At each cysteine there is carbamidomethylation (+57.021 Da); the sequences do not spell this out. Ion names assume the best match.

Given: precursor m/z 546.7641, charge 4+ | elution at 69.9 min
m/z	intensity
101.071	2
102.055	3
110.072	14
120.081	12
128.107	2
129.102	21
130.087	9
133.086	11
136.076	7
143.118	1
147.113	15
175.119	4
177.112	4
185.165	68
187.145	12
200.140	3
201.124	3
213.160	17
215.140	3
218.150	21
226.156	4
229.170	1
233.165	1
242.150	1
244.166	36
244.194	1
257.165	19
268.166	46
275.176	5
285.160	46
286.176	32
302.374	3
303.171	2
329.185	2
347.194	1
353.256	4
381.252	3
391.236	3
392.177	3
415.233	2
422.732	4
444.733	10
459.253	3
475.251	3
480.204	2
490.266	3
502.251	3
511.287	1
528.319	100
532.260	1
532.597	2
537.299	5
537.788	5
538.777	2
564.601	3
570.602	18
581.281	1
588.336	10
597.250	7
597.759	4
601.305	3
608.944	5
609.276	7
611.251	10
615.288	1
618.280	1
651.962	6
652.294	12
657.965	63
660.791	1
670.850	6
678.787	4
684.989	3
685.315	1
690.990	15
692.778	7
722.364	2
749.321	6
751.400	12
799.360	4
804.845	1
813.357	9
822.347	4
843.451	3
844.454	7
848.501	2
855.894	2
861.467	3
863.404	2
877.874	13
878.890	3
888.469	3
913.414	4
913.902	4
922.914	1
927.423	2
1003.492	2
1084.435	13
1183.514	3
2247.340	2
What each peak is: 147.113 y1 +K | 218.150 y2 +A | 347.194 y3 +E | 588.336 y5 +LQ | 751.400 y6 +Y | 444.733 y7^2+ +H | 1003.492 y8 +D | 502.251 y8^2+ | 581.281 y10^2+ +SA | 532.260 y13^3+ +RNY | 608.944 y15^3+ +DD | 657.965 y16^3+ +F | 690.990 y17^3+ +V | 213.160 b2 +LV | 475.251 b4 +FD | 570.602 b14^3+ | 129.102 y1-18 | 130.087 y1-17 | 200.140 y2-18 | 201.124 y2-17 | 329.185 y3-18 | 185.165 a2 | 101.071 Imm-Q | 102.055 Imm-E | 110.072 Imm-H | 120.081 Imm-F | 136.076 Imm-Y | 532.597 y13^3+ iso1 | 609.276 y15^3+ iso1
Match: LVFDDRNYSADHYLQEAK
Match confidence: very strong
Modifications: none
Theoretical neutral mass: 2183.0283 Da
Intensity explained: 40%
From protein: AF4/FMR2 family member 4 (AFF4, Q9UHB7)
Position in protein: 906-923

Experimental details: Sample: Homo sapiens. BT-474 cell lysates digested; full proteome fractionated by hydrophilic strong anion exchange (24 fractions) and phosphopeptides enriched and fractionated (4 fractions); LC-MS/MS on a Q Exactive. The sample: material: cultured breast cancer cells. The protein sample was treated with trypsin for digestion. Ion dissociation was performed by HCD.